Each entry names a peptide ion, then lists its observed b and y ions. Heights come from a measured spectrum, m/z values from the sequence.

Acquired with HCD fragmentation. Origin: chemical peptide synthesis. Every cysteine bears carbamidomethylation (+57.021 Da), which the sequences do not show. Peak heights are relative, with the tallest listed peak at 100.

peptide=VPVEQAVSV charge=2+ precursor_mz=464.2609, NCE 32
<pre>
- 624.335 , 100 <b6>
- 205.118 , 99 <y2>
- 118.086 , 56 <y1>
- 553.298 , 36 <b5>
- 197.128 , 18 <b2>
- 723.404 , 15 <b7>
- 425.239 , 13 <b4>
- 296.197 , 5 <b3>
- 810.436 , 3 <b8>
</pre>

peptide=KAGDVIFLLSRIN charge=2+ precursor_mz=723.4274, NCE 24
<pre>
- 657.401 , 100 <b12++>
- 862.515 , 55 <y7>
- 372.188 , 34 <b4>
- 975.599 , 34 <y8>
- 600.859 , 33 <b11++>
- 584.340 , 33 <b6>
- 471.256 , 31 <b5>
- 489.278 , 26 <y4>
- 1074.667 , 24 <y9>
- 602.362 , 23 <y5>
- 1317.753 , 18 <y12>
- 957.577 , 17 <b9>
- 844.493 , 17 <b8>
- 1246.715 , 16 <y11>
- 731.409 , 16 <b7>
- 200.139 , 10 <b2>
- 402.246 , 7 <y3>
- 133.061 , 6 <y1>
- 246.145 , 4 <y2>
- 257.161 , 2 <b3>
</pre>

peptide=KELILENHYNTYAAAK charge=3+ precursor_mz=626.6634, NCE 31
<pre>
- 147.113 , 100 <y1>
- 810.923 , 87 <y14++>
- 697.839 , 78 <y12++>
- 875.444 , 76 <y15++>
- 754.381 , 68 <y13++>
- 738.378 , 59 <y7>
- 901.441 , 55 <y8>
- 866.439 , 49 <b15++>
- 218.150 , 48 <y2>
- 576.775 , 46 <y10++>
- 795.402 , 38 <b13++>
- 641.297 , 35 <y11++>
- 489.274 , 35 <b8++>
- 258.145 , 34 <b2>
- 289.187 , 29 <y3>
- 360.224 , 28 <y4>
- 519.754 , 28 <y9++>
- 570.806 , 27 <b9++>
- 624.335 , 26 <y6>
- 830.920 , 21 <b14++>
- 371.229 , 17 <b3>
</pre>

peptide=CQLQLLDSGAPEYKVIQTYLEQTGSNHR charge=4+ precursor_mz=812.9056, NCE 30
<pre>
- 289.096 , 100 <b2>
- 1082.045 , 65 <y18++>
- 671.322 , 63 <y6>
- 928.423 , 60 <y8>
- 570.274 , 53 <y5>
- 799.381 , 52 <y7>
- 402.181 , 44 <b3>
- 1041.507 , 41 <y9>
- 175.119 , 40 <y1>
- 643.323 , 36 <b5>
- 530.239 , 30 <b4>
- 793.396 , 29 <y21+++>
- 1247.104 , 26 <y22++>
- 1189.590 , 21 <y21++>
- 968.997 , 20 <y16++>
- 1025.501 , 19 <b27+++>
- 721.699 , 17 <y18+++>
- 1033.519 , 17 <y17++>
- 756.407 , 16 <b6>
- 1305.618 , 16 <y11>
- 1015.488 , 16 <b9>
- 745.378 , 15 <y19+++>
- 887.466 , 15 <y15++>
- 1086.525 , 14 <b10>
- 1546.761 , 14 <y13>
- 1204.571 , 13 <y10>
- 646.334 , 13 <y16+++>
- 1117.564 , 13 <y19++>
- 773.884 , 10 <y13++>
- 972.498 , 10 <b17++>
- 521.257 , 9 <y9++>
- 1104.554 , 9 <b19++>
- 1433.677 , 9 <y12>
- 1303.646 , 9 <y23++>
- 958.466 , 9 <b8>
- 1146.074 , 8 <y20++>
- 717.342 , 8 <y12++>
- 285.641 , 8 <y5++>
- 987.509 , 8 <y26+++>
- 908.469 , 8 <b16++>
- 513.253 , 7 <y4>
- 336.165 , 7 <y6++>
- 312.178 , 6 <y2>
</pre>

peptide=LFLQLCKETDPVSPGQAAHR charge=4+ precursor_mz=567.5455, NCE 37
<pre>
- 736.385 , 100 <y7>
- 823.417 , 86 <y8>
- 368.696 , 63 <y7++>
- 261.160 , 61 <b2>
- 639.332 , 51 <y6>
- 454.252 , 36 <y4>
- 412.212 , 30 <y8++>
- 175.119 , 23 <y1>
- 383.215 , 19 <y3>
- 582.311 , 16 <y5>
- 1019.538 , 11 <y10>
- 312.178 , 9 <y2>
- 510.273 , 8 <y10++>
- 922.485 , 7 <y9>
- 374.244 , 6 <b3>
- 1248.629 , 5 <b10>
- 567.786 , 5 <y11++>
- 320.170 , 5 <y6++>
- 502.302 , 5 <b4>
- 624.818 , 3 <b10++>
- 615.386 , 2 <b5>
- 340.518 , 2 <y10+++>
- 227.630 , 2 <y4++>
- 746.879 , 2 <y14++>
- 883.436 , 2 <y16++>
- 907.461 , 1 <b16++>
- 192.111 , 1 <y3++>
</pre>

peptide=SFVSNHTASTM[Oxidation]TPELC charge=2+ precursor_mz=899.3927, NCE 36
<pre>
- 179.048 , 100 <y1>
- 292.133 , 73 <y2>
- 518.228 , 40 <y4>
- 235.108 , 29 <b2>
- 844.395 , 22 <b8>
- 773.358 , 22 <b7>
- 672.310 , 21 <b6>
- 931.427 , 13 <b9>
- 619.276 , 7 <y5>
- 1032.474 , 7 <b10>
- 334.176 , 7 <b3>
- 1179.510 , 5 <b11>
- 1280.558 , 4 <b12>
- 535.251 , 2 <b5>
- 782.343 , 1 <y14++>
- 421.175 , 1 <y3>
- 1506.653 , 1 <b14>
- 640.782 , 1 <b12++>
- 954.391 , 1 <y8>
- 422.701 , 1 <b8++>
- 466.217 , 1 <b9++>
</pre>

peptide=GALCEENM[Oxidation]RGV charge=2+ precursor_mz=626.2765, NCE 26
<pre>
- 1010.403 , 100 <y8>
- 850.372 , 91 <y7>
- 505.705 , 85 <y8++>
- 562.247 , 82 <y9++>
- 721.330 , 57 <y6>
- 592.287 , 34 <y5>
- 242.150 , 30 <b3>
- 402.181 , 14 <b4>
- 478.244 , 14 <y4>
- 331.209 , 13 <y3>
- 1123.487 , 11 <y9>
- 539.226 , 10 <b9++>
- 531.223 , 9 <b5>
- 597.766 , 5 <y10++>
- 660.266 , 4 <b6>
- 567.737 , 4 <b10++>
- 129.066 , 4 <b2>
- 921.344 , 4 <b8>
- 175.108 , 2 <y2>
</pre>

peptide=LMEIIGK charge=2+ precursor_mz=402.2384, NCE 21
<pre>
- 559.345 , 100 <y5>
- 690.385 , 52 <y6>
- 245.132 , 25 <b2>
- 204.134 , 11 <y2>
- 430.302 , 11 <y4>
- 317.218 , 11 <y3>
- 374.174 , 8 <b3>
- 487.258 , 4 <b4>
- 345.696 , 4 <y6++>
- 147.113 , 1 <y1>
- 600.343 , 1 <b5>
- 657.364 , 1 <b6>
- 280.176 , 1 <y5++>
</pre>

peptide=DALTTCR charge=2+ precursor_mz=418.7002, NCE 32
<pre>
- 537.245 , 100 <y4>
- 650.329 , 56 <y5>
- 436.197 , 39 <y3>
- 175.119 , 24 <y1>
- 187.071 , 22 <b2>
- 335.150 , 6 <y2>
- 300.155 , 2 <b3>
</pre>